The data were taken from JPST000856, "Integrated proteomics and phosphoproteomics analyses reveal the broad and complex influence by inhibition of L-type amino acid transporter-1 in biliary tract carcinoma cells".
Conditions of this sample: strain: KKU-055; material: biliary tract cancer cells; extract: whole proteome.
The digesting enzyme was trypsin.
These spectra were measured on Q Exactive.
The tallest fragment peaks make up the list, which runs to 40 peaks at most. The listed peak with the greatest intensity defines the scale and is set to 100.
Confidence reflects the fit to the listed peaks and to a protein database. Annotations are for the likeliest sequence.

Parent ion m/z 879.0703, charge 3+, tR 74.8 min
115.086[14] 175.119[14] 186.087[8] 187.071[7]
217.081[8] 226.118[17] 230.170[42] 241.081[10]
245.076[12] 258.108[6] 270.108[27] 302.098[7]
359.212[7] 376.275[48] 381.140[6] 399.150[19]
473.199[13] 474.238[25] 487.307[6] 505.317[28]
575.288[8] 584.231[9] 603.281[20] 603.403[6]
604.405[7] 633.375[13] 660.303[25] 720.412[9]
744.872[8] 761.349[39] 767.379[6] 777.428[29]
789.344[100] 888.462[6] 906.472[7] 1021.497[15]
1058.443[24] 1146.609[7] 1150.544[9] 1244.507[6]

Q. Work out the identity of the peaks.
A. 789.344 -> b5 | 376.275 -> y1 | 230.170 -> cleaved tag | 761.349 -> a5 | 777.428 -> y5 | 505.317 -> y2 | 270.108 -> internal PGD | 474.238 -> b2 | 660.303 -> b4 | 1058.443 -> b8 | 603.281 -> b3 | 399.150 -> internal EPGD | 1021.497 -> y7 | 633.375 -> y3 | 245.076 -> internal DE | 720.412 -> y4 | 584.231 -> internal PGDEGQ | 1150.544 -> y8 | 186.087 -> internal GQ | 217.081 -> internal DE-CO | 575.288 -> a3 | 906.472 -> y6 | 359.212 -> b1 | 187.071 -> internal EG | 302.098 -> internal DEG | 888.462 -> y6-H2O | 487.307 -> y2-H2O | 258.108 -> internal QE | 1244.507 -> b10

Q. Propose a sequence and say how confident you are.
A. (+229.16)-EDEGEPGDEGQLEDEGSQEK(+229.16) (0.99)

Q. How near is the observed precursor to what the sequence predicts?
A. From the calculated m/z, 879.0680, an error of +2.6 ppm follows.

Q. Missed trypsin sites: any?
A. Missed cleavages: none.

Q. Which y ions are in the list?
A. y1, y2, y3, y4, y5, y6, y7 and y8.